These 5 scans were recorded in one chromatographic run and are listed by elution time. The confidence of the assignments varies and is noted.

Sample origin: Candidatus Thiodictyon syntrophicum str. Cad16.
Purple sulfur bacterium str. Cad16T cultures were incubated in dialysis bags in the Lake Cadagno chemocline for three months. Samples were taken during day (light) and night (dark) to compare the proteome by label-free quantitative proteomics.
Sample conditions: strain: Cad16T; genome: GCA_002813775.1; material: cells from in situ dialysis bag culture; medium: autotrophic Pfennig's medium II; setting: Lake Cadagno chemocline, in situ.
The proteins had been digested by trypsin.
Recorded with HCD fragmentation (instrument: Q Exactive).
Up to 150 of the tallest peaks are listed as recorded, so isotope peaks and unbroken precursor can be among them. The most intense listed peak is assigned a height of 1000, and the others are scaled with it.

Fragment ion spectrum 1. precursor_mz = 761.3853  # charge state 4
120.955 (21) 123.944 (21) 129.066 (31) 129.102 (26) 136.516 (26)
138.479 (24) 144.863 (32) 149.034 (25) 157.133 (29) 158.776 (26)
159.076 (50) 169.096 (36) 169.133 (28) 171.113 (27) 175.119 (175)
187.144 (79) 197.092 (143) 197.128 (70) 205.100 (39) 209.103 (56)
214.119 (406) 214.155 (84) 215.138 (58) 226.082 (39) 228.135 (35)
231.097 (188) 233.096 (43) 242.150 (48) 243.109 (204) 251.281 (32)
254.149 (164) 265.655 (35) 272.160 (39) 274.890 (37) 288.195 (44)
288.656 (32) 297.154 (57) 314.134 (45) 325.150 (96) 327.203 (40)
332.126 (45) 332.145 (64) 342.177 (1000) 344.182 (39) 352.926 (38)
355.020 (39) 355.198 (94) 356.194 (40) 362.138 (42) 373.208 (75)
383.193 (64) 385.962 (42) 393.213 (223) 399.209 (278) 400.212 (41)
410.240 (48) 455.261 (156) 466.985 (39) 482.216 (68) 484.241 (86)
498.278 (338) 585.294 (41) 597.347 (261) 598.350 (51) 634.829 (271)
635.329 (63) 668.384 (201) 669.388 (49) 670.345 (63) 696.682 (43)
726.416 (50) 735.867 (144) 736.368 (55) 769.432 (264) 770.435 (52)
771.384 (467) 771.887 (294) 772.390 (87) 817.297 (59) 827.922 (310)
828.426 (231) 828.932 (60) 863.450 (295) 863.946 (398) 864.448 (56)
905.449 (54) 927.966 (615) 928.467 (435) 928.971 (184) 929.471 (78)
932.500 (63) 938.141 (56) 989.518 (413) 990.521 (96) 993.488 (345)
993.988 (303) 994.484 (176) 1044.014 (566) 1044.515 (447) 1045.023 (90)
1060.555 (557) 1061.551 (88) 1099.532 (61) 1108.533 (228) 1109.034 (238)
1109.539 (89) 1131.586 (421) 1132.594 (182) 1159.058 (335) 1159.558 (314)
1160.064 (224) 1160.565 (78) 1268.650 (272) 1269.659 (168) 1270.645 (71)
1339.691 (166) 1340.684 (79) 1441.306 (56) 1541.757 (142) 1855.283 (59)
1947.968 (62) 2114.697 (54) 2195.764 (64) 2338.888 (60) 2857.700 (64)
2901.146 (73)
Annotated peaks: internal AG 129.066, internal GT 159.076, internal IG 171.113, y1 175.119, internal TL-CO 187.144, b2-NH3 197.092, internal TL-H2O 197.128, internal TM-CO 205.100, internal AH 209.103, b2 214.119, internal QI-CO 214.155, internal TL 215.138, internal TE 231.097, internal TM 233.096, internal QI 242.150, internal NQ 243.109, internal IGT-H2O 254.149, internal IGT 272.160, internal TET-H2O 314.134, b3-NH3 325.150, internal MEA 332.126, internal TET 332.145, b3 342.177, internal LTE 344.182, internal NQI 356.194, internal ETM 362.138, internal GTLT 373.208, y3 399.209, y3 M+1 400.212, b4 455.261, y4 498.278, y5 597.347, y5 M+1 598.350, y12(2+) 634.829, y12(2+) M+1 635.329, y6 668.384, y6 M+1 669.388, y13(2+) 670.345, b7 726.416, y14(2+) 735.867, y14(2+) M+1 736.368, y7 769.432, y7 M+1 770.435, y15(2+) 771.384, y15(2+) M+1 771.887, y15(2+) M+2 772.390, y16(2+) 827.922, y16(2+) M+1 828.426, y16(2+) M+2 828.932, y17(2+) 863.450, y17(2+) M+1 863.946, y17(2+) M+2 864.448, y18(2+) 927.966, y18(2+) M+1 928.467, y18(2+) M+2 928.971, y18(2+) M+3 929.471, y8 932.500, y9 989.518, y9 M+1 990.521, y19(2+) 993.488, y19(2+) M+1 993.988, y19(2+) M+2 994.484, y20(2+) 1044.014, y20(2+) M+1 1044.515, y20(2+) M+2 1045.023, y10 1060.555, y10 M+1 1061.551, y21-H2O(2+) 1099.532, y21(2+) 1108.533, y21(2+) M+1 1109.034, y21(2+) M+2 1109.539, y11 1131.586, y11 M+1 1132.594, y22(2+) 1159.058, y22(2+) M+1 1159.558, y22(2+) M+2 1160.064, y22(2+) M+3 1160.565, y12 1268.650, y12 M+1 1269.659, y13 1339.691, y13 M+1 1340.684, y15 1541.757
Proposed sequence: VNQIGTLTETMEAIAMAHAAGYTAVVSHR
Confidence: 99%
Calculated mass: 3041.5063 Da

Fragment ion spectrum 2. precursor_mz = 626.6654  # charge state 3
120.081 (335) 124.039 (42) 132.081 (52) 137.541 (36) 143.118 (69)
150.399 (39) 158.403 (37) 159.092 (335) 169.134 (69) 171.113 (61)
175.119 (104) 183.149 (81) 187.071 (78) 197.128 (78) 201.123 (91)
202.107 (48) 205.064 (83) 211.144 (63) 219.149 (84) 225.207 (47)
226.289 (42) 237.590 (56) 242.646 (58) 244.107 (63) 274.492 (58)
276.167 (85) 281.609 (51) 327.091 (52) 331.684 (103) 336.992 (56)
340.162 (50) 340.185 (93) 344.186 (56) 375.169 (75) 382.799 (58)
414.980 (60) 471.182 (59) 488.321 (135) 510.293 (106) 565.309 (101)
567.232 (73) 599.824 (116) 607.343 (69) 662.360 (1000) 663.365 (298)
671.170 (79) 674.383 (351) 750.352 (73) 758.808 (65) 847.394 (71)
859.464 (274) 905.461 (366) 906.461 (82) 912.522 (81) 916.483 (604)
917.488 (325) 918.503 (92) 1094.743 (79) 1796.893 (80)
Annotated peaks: imm(F) 120.081, y1 175.119, b2 205.064, y2 276.167, b4 375.169, y4 488.321, y6 674.383, y8 859.464, y9 916.483, y9 M+1 917.488
Proposed sequence: GM(+15.99)VAVFDLLGGQGELVTR
Confidence: 90%
Calculated mass: 1876.9717 Da

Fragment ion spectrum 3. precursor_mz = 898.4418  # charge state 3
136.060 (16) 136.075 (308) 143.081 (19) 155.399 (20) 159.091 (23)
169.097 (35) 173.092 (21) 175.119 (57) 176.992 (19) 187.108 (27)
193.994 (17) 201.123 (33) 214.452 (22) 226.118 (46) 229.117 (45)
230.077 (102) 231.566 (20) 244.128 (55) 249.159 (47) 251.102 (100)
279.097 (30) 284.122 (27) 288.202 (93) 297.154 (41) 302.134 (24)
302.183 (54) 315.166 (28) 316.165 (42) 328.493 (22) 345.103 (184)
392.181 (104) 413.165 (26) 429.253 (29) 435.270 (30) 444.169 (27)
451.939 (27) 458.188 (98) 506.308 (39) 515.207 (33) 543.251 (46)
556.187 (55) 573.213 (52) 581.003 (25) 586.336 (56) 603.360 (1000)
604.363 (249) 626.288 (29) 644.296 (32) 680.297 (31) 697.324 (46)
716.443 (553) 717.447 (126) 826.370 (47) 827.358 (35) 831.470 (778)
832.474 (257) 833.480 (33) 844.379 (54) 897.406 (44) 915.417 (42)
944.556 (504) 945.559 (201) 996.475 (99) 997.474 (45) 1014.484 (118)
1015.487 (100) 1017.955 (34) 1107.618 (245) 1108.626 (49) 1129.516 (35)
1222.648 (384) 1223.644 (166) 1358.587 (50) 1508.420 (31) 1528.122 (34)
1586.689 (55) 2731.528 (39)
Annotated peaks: imm(Y) 136.075, b2 143.081, internal PA 169.097, internal AT 173.092, y1 175.119, internal DL-CO 201.123, b3-H2O 226.118, internal DL 229.117, internal DN 230.077, b3 244.128, internal DY-CO 251.102, internal DY 279.097, internal TAE-H2O 284.122, y2 288.202, b4-H2O 297.154, internal TAE 302.134, y5(2+) 302.183, b4 315.166, internal PAF 316.165, internal DND 345.103, internal LDY 392.181, y3 435.270, internal VDND 444.169, internal DNDL 458.188, y4 506.308, b7 543.251, y5-NH3 586.336, y5 603.360, y5 M+1 604.363, b8-H2O 626.288, b8 644.296, b9-H2O 697.324, y6 716.443, y6 M+1 717.447, b10-H2O 826.370, b10-NH3 827.358, y7 831.470, y7 M+1 832.474, y7 M+2 833.480, b10 844.379, b11 915.417, y8 944.556, y8 M+1 945.559, b12-H2O 996.475, b12-H2O M+1 997.474, b12 1014.484, b12 M+1 1015.487, y9 1107.618, y9 M+1 1108.626, b13 1129.516, y10 1222.648, y10 M+1 1223.644, b15 1358.587, b17 1586.689
Proposed sequence: AATAGGNTAEAVDNDLDYLDIPAFLR
Confidence: 99%
Calculated mass: 2692.2980 Da

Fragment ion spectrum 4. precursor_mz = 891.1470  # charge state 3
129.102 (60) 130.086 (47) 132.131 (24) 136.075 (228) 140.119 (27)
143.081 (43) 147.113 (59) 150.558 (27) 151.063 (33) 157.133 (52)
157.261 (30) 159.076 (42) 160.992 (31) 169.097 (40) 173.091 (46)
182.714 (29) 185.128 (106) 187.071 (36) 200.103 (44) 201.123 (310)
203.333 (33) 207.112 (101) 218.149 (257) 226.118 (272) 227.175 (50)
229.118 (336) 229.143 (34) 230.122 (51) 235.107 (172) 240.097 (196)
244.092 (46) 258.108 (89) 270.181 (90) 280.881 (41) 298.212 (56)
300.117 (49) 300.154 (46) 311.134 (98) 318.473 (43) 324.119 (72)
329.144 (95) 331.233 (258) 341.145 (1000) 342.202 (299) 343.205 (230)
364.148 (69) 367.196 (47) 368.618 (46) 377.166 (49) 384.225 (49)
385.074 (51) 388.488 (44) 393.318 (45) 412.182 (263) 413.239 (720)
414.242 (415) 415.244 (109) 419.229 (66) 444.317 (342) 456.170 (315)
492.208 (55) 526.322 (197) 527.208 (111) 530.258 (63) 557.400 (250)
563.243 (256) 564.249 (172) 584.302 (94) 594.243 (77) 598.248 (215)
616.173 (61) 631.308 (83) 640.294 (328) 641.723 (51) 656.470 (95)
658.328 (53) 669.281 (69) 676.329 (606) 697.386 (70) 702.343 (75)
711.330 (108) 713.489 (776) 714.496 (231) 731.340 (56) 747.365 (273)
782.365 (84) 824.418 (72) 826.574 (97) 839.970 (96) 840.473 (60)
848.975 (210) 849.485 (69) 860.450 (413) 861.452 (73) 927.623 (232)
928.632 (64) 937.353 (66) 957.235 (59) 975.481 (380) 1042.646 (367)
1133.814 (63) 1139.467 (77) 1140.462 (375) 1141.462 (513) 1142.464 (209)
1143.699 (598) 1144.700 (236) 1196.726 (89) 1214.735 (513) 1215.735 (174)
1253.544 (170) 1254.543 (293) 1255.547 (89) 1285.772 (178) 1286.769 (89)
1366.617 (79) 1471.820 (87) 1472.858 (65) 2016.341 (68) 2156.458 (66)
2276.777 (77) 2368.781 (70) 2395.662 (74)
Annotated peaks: y1-H2O 129.102, y1-NH3 130.086, imm(Y) 136.075, internal AA 143.081, y1 147.113, internal AL-CO 157.133, internal DA-CO 159.076, internal AT 173.091, internal AL 185.128, internal DA 187.071, internal QA 200.103, y2-NH3 201.123, a2 207.112, y2 218.149, internal PQ 226.118, internal LL 227.175, internal LD 229.118, internal LD M+1 230.122, b2 235.107, internal EQ-H2O 240.097, internal QD 244.092, internal EQ 258.108, internal LGV 270.181, internal LAL 298.212, internal ALD 300.154, internal AEQ-H2O 311.134, internal AEQ 329.144, y3 331.233, internal DPQ 341.145, b3 364.148, internal QALA 384.225, internal PQDA 412.182, internal LALD 413.239, internal LALD M+1 414.242, internal LALD M+2 415.244, y4 444.317, internal DPQD 456.170, b4 492.208, y5 557.400, b5 563.243, b5 M+1 564.249, y6 656.470, b6 676.329, y7 713.489, y7 M+1 714.496, b7 747.365, y8 826.574, y17-H2O(2+) 839.970, y17-H2O(2+) M+1 840.473, y17(2+) 848.975, b8 860.450, b8 M+1 861.452, y9 927.623, y9 M+1 928.632, b9 975.481, y10 1042.646, y11 1143.699, y11 M+1 1144.700, y12-H2O 1196.726, y12 1214.735, y12 M+1 1215.735, y13 1285.772, y13 M+1 1286.769
Proposed sequence: YAEQALALDPQDAAATDTLGVLLLAK
Confidence: 99%
Calculated mass: 2670.4116 Da

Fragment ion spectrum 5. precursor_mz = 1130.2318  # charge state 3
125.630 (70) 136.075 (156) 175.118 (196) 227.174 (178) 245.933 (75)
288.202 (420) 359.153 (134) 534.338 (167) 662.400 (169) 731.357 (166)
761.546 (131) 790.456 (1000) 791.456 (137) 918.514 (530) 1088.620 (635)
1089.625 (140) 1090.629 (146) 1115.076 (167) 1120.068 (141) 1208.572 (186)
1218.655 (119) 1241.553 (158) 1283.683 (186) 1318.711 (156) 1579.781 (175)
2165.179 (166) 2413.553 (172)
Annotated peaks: imm(Y) 136.075, y1 175.118, b2 227.174, y2 288.202, internal TGAE 359.153, y4 534.338, y5 662.400, y7 790.456, y7 M+1 791.456, y8 918.514, y10 1088.620, y10 M+1 1089.625, y10 M+2 1090.629, b10 1208.572, y12 1318.711, y14-NH3 1579.781
Proposed sequence: LLIDPM(+15.99)SMQYLTGAEIDYTEGLQGAQFVIR
Confidence: 50%
Runners-up: LLIDPMSM(+15.99)QYLTGAEIDYTEGLQGAQFVIR (40%)